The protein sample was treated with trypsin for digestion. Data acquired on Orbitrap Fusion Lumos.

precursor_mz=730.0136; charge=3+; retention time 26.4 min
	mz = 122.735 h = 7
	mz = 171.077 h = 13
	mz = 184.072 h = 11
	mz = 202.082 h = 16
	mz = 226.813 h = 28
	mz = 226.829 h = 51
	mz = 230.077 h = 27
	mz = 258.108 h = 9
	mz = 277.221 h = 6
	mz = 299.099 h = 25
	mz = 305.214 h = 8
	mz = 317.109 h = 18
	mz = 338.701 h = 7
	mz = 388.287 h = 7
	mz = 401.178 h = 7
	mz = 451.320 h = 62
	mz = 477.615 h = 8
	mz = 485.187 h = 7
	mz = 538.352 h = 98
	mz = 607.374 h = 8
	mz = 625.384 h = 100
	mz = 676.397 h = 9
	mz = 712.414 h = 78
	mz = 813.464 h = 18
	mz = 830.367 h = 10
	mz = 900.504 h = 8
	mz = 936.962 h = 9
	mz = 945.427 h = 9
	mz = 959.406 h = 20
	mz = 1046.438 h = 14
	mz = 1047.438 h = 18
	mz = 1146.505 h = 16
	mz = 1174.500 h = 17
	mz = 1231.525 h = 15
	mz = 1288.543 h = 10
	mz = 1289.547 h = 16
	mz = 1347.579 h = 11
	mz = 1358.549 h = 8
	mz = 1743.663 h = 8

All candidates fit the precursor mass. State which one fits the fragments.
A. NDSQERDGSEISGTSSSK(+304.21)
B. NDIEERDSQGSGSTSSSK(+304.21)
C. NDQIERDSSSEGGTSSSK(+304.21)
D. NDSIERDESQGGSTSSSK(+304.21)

NDSIERDESQGGSTSSSK(+304.21), choice D. b and y ions matched: 8 for A, 10 for B, 6 for C and 14 for D.

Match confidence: confident
Matched peaks: a2 202.082, b2 230.077, b3-H2O 299.099, cleaved tag 305.214, b3 317.109, ERD internal 401.178, y1 451.320, y2 538.352, y3-H2O 607.374, y3 625.384, y4 712.414, y5 813.464, b7 830.367, y6 900.504, b8 959.406, b9 1046.438, a10 1146.505, b10 1174.500, b11 1231.525, b12 1288.543, b12 isotope 1289.547, b13-NH3 1358.549